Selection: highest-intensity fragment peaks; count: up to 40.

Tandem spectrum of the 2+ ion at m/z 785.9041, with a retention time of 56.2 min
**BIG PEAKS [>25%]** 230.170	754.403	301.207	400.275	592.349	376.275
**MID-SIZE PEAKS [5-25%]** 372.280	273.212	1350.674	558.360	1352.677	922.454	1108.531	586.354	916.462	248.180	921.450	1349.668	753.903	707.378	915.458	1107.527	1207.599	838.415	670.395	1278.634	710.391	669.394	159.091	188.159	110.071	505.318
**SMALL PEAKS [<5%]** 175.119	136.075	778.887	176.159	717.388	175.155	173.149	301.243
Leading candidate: [TMT6plex]-AVWM[Oxidation]MDSEK[TMT6plex] - fair; alternatively [TMT6plex]-AVWMM[Oxidation]DSEK[TMT6plex] - speculative
The peaks do not settle the modification site.
From protein: E3 ubiquitin-protein ligase NEDD4 (Nedd4, P46935) | Position in protein: 798-806 | Precursor neutral mass: 1569.794 Da
Explained peaks, taking the likeliest candidate: 159.091 imm. W; 230.170 tag ion; 273.212 a1; 301.207 b1; 372.280 a2; 376.275 y1; 400.275 b2; 505.318 y2; 558.360 a3; 586.354 b3; 592.349 y3; 669.394 b4-CH4SO; 707.378 y4; 753.903 p-CH4SO²⁺; 838.415 y5; 915.458 b6-CH4SO; 921.450 y6-CH4SO; 1107.527 y7-CH4SO

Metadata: Species in the dataset: Homo sapiens and Mus musculus. Sample conditions: method: TMT isobaric labelling, high pH reversed-phase fractionation, nanoLC-MS/MS DDA; fraction: fraction 3. Proteolysis: trypsin. Fragment ions were generated by HCD.